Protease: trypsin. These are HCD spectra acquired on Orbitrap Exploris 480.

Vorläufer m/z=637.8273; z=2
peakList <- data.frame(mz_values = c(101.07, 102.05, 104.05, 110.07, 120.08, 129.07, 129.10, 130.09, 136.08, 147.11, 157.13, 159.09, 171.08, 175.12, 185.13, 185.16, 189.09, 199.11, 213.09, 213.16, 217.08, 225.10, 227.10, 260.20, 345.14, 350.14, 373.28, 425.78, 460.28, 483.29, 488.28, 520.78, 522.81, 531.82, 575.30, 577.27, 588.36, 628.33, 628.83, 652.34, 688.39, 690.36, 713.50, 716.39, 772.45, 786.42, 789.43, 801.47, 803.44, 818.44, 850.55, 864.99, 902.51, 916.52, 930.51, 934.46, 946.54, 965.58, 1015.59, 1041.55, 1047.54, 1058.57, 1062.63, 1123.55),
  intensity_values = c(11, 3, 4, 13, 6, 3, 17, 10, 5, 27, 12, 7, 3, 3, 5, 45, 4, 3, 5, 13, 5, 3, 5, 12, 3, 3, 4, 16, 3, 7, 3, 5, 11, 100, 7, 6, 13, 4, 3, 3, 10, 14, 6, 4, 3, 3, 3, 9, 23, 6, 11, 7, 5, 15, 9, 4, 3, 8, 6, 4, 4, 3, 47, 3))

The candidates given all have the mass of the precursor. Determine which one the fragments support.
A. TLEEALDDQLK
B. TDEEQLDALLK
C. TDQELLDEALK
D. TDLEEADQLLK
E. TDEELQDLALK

TDQELLDEALK (C). The b and y ion matches total 2 for A, 5 for B, 10 for C, 5 for D and 4 for E.

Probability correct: 99%
Peak identities: 147.11 (y1), 129.10 (y1-H2O), 260.20 (y2), 101.07 (imm Q), 130.09 (y1-NH3), 688.39 (y6), 930.51 (y8), 801.47 (y7), 575.30 (y5), 520.78 (y9-H2O^2), 217.08 (b2), 1041.55 (y9-NH3), 189.09 (a2), 628.83 (parent-H2O^2), 1058.57 (y9), 460.28 (y4), 345.14 (b3), 102.05 (imm E)
Probably mixed in: VLPDHNLLLIK (2+, m/z 637.89): 213.16 (b2), 373.28 (y3), 789.43 (b7), 850.55 (y7), 902.51 (b8), 965.58 (y8), 1015.59 (b9), 1062.63 (y9)